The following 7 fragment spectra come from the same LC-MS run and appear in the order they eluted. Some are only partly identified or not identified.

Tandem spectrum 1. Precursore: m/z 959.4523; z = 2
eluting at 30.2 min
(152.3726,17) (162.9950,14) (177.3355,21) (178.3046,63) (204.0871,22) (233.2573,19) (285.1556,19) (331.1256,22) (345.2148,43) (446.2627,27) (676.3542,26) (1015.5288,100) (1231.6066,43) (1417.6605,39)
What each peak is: 345.21 y(3)+ +PTK, 446.26 y(4)+ +T, 676.35 y(6)+ +TE, 1015.53 y(9)+ +PLE, 1231.61 y(11)+ +SE, 1417.66 y(13)+ +GE, 285.16 b(3)+ +AVN, 331.13 internal NSE
Rank 1: AVNSEGESEPLETETPTK, probability 90%
Precursor mass error: +2.6 ppm | Backbone bonds with an ion: 7 of 17

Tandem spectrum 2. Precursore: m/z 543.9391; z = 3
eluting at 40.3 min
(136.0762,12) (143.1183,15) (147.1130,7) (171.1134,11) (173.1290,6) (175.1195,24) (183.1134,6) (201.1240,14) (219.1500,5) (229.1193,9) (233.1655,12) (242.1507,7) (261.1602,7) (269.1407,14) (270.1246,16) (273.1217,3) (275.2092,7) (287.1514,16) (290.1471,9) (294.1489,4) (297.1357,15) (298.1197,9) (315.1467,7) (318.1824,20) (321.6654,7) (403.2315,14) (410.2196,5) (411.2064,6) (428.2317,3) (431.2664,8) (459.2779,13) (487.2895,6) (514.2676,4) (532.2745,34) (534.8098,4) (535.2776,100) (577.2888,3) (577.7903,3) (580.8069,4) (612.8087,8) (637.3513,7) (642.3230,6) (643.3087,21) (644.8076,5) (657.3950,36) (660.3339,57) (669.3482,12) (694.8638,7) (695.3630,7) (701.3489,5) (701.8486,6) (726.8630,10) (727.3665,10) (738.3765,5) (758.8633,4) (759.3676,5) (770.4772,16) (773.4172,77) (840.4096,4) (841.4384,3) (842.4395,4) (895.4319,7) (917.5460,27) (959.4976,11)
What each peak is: 147.11 y(1)+ +K, 294.15 y(2)+ +M[+15.9949], 644.81 y(11)++, 701.35 y(12)++ +L, 758.86 y(13)++ +D, 229.12 b(2)+ +LD, 612.81 y(11)-CH4SO++, 669.35 y(12)-CH4SO++, 726.86 y(13)-CH4SO++, 201.12 a(2)+, 136.08 immonium Y, 701.85 y(12)++ M+1, 727.37 y(13)-CH4SO++ M+1, 759.37 y(13)++ M+1
Rank 1: LDLAGRDLTAYM[+15.9949]M[+15.9949]K, probability 90%
Precursor mass error: +3.2 ppm | Backbone bonds with an ion: 5 of 13

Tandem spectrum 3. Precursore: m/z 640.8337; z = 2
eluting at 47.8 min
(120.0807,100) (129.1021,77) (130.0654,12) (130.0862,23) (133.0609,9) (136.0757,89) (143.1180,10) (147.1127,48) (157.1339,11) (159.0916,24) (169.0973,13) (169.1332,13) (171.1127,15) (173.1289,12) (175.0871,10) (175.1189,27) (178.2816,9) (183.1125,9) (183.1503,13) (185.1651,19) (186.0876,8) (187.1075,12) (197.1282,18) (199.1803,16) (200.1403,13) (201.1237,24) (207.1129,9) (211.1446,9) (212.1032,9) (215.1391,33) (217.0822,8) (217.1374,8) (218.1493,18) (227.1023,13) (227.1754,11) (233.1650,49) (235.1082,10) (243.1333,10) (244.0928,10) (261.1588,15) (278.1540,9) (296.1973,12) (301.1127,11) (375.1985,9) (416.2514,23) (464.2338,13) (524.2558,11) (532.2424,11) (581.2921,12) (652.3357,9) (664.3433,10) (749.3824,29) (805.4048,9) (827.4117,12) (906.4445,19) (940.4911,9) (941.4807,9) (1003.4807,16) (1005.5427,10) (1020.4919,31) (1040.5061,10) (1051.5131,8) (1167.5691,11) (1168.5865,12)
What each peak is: 147.11 y(1)+ +K, 278.15 y(2)+ +M, 464.23 y(3)+ +W, 805.40 y(6)+ +NNL, 906.44 y(7)+ +T, 1020.49 y(8)+ +N, 1167.57 y(9)+ +F, 261.16 b(2)+ +IF, 375.20 b(3)+ +N, 1003.48 b(8)+, 129.10 y(1)-H2O+, 130.09 y(1)-NH3+, 233.17 a(2)+, 120.08 immonium F, 159.09 immonium W
Rank 1: IFNTNNLWMK, probability 90%
Precursor mass error: +11.3 ppm | Backbone bonds with an ion: 7 of 9

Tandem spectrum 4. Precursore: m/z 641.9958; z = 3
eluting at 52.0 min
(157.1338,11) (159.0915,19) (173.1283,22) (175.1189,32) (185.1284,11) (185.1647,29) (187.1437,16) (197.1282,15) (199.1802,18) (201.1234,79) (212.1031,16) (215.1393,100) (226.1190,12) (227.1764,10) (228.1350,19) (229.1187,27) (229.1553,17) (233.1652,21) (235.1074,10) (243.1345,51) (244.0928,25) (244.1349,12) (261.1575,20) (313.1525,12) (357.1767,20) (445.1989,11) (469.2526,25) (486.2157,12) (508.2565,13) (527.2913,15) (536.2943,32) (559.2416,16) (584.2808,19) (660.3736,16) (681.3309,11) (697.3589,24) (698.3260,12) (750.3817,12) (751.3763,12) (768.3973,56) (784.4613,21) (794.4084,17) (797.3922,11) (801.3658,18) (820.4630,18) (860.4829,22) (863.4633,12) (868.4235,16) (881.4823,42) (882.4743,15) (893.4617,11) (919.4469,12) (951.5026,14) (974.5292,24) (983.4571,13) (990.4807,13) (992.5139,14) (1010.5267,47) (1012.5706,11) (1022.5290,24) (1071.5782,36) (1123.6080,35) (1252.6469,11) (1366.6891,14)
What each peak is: 261.16 y(2)+ +NK, 469.25 y(4)+ +HA, 584.28 y(5)+ +D, 697.36 y(6)+ +L, 768.40 y(7)+ +A, 881.48 y(8)+ +I, 1010.53 y(9)+ +E, 1123.61 y(10)+ +L, 1252.65 y(11)+ +E, 1366.69 y(12)+ +N, 243.13 b(2)+ +LE, 445.20 b(4)+ +SD, 801.37 b(7)+ +INE, 750.38 y(7)-H2O+, 751.38 y(7)-NH3+, 863.46 y(8)-H2O+, 992.51 y(9)-H2O+, 215.14 a(2)+, 357.18 internal INE, 486.22 internal NELE
Rank 1: LESDINELEIALDHANK, probability 99%
Precursor mass error: +3.7 ppm | Backbone bonds with an ion: 12 of 16

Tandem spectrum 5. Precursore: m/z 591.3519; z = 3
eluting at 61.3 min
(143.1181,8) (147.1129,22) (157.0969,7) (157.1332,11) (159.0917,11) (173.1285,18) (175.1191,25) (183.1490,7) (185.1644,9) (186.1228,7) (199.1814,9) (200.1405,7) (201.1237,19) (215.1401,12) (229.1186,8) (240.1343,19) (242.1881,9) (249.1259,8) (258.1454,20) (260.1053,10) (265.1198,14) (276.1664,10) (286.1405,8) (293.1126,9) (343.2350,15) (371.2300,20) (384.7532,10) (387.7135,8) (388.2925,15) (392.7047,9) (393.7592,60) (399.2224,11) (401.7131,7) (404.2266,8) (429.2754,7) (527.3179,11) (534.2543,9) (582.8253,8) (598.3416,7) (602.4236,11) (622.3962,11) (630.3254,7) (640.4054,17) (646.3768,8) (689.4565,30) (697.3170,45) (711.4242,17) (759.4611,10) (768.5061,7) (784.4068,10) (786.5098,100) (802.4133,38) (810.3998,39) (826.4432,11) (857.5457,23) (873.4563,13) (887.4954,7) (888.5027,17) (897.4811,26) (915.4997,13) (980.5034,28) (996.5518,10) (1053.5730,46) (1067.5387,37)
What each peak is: 147.11 y(1)+ +K, 388.29 y(3)+ +KI, 602.42 y(5)+ +TI, 689.46 y(6)+ +S, 786.51 y(7)+ +P, 393.76 y(7)++, 857.55 y(8)+ +A, 429.28 y(8)++, 260.11 b(2)+ +MQ, 630.33 b(5)+ +KEI, 802.41 b(7)+ +TA, 401.71 b(7)++, 915.50 b(8)+ +L, 242.19 y(2)-H2O+, 768.51 y(7)-H2O+, 384.75 y(7)-H2O++, 784.41 b(7)-H2O+, 392.70 b(7)-H2O++, 897.48 b(8)-H2O+, 286.14 internal PST, 343.24 internal TIK, 371.23 internal KEI, 399.22 internal PSTI, 527.32 internal PSTIK, 640.41 internal PSTIKI
Rank 1: MQKEITALAPSTIKIK, probability 50% or MQKEITALAPSTLKIK, probability 50%
Mass alone cannot separate the I and L versions.

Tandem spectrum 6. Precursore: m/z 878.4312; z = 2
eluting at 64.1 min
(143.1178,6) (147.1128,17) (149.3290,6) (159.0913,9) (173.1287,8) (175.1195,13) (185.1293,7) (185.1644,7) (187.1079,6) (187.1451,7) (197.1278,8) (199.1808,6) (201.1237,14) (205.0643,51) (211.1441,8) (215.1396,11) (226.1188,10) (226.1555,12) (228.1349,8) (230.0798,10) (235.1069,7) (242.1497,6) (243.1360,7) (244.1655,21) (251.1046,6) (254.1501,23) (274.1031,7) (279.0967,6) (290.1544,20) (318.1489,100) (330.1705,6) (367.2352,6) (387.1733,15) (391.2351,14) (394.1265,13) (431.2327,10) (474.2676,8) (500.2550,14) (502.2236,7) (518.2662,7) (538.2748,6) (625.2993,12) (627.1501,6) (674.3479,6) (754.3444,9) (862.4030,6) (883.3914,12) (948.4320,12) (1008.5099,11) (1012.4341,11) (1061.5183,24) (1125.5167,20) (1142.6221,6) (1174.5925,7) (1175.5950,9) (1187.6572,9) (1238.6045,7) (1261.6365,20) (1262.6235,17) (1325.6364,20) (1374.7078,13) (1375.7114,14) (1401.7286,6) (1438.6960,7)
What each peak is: 147.11 y(1)+ +K, 244.17 y(2)+ +P, 391.24 y(3)+ +F, 538.27 y(4)+ +M[+15.9949], 625.30 y(5)+ +S, 754.34 y(6)+ +E, 883.39 y(7)+ +E, 1012.43 y(8)+ +E, 1125.52 y(9)+ +L, 1238.60 y(10)+ +I, 1325.64 y(11)+ +S, 1438.70 y(12)+ +L, 205.06 b(2)+ +M[+15.9949]G, 318.15 b(3)+ +L, 431.23 b(4)+ +L, 518.27 b(5)+ +S, 226.16 y(2)-H2O+, 948.43 y(8)-CH4SO+, 1061.52 y(9)-CH4SO+, 1261.64 y(11)-CH4SO+, 254.15 b(3)-CH4SO+, 367.24 b(4)-CH4SO+, 500.26 b(5)-H2O+, 290.15 a(3)+, 173.13 internal LS-CO, 201.12 internal LS, 215.14 internal LE-CO, 243.14 internal LE
Rank 1: M[+15.9949]GLLSILEEESM[+15.9949]FPK, probability 99%
Precursor mass error: +0.4 ppm | Backbone bonds with an ion: 13 of 14

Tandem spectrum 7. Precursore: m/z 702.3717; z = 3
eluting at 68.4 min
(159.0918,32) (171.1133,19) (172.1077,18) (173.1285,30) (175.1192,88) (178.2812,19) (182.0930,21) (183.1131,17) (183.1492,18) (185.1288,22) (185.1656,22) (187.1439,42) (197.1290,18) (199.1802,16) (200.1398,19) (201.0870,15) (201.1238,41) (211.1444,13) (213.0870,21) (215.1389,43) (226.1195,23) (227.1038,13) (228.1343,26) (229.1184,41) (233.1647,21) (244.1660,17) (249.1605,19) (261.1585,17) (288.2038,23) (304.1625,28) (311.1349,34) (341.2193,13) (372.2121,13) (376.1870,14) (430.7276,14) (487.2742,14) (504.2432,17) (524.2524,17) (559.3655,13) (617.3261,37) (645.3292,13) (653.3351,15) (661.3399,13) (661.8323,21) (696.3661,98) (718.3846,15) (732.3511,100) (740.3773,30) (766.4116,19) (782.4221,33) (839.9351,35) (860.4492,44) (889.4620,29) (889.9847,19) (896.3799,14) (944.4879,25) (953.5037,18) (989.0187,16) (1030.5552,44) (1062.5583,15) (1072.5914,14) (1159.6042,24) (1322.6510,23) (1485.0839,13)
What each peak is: 175.12 y(1)+ +R, 304.16 y(2)+ +E, 504.24 y(4)+ +AE, 617.33 y(5)+ +L, 732.35 y(6)+ +D, 860.45 y(7)+ +K, 430.73 y(7)++, 487.27 y(8)++ +L, 1030.56 y(9)+ +G, 1159.60 y(10)+ +E, 1322.65 y(11)+ +Y, 661.83 y(11)++, 718.38 y(12)++ +L, 782.42 y(13)++ +K, 839.94 y(14)++ +D, 889.46 y(15)++ +V, 953.50 y(16)++ +Q, 989.02 y(17)++ +A, 944.49 y(16)-H2O++, 182.09 b(2)-H2O+, 311.13 b(3)-NH3+, 524.25 b(5)-H2O+, 653.34 b(6)-NH3+, 766.41 b(7)-NH3+, 172.11 a(2)+, 696.37 p-H2O+++, 171.11 internal GL, 185.13 internal LA, 200.14 internal QV-CO, 201.09 internal AE, 201.12 internal DL-CO, 228.13 internal QV, 229.12 internal DL
Rank 1: QAQVDKLYEGLKDLAEER, probability 99%
Precursor mass error: +6.3 ppm | Backbone bonds with an ion: 16 of 17

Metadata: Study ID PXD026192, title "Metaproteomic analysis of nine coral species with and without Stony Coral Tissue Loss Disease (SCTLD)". Sample details: organism: Pseudodiploria strigosa; material: coral nubbin (tissue with skeleton). Proteins were subjected to digestion with trypsin. The peptides were measured on Orbitrap Fusion Lumos.